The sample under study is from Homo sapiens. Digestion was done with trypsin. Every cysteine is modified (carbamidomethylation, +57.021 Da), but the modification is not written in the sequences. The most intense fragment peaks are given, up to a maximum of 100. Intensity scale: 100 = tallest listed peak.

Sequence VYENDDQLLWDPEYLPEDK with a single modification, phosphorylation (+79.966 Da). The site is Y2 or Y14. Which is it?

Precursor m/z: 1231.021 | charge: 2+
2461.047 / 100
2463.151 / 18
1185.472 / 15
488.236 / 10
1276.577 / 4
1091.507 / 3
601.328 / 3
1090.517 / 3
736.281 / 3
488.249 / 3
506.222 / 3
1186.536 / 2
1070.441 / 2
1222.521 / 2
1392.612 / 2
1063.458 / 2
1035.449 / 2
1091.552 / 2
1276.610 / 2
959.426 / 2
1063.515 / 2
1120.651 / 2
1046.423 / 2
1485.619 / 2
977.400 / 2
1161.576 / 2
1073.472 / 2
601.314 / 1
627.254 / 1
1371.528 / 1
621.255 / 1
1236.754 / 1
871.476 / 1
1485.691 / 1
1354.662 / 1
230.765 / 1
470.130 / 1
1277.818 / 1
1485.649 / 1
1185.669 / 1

Site = Y14; peptide = VYENDDQLLWDPEY[Phospho]LPEDK. When tested against b9 at 1090.517, y9 at 1185.472 and b10 at 1276.577, the placement at Y14 holds and the placement at Y2 does not.

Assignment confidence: 0.99
Assignments: 470.130: PEY[Phospho] internal, 488.236: y4, 506.222: b4, 601.314: y5, 621.255: b5, 736.281: b6, 959.426: b8-H2O, 1035.449: y16 2+, 1070.441: y8, 1073.472: b9-NH3, 1090.517: b9, 1185.472: y9, 1222.521: precursor-NH3 2+, 1276.577: b10, 1371.528: y10, 2461.047: precursor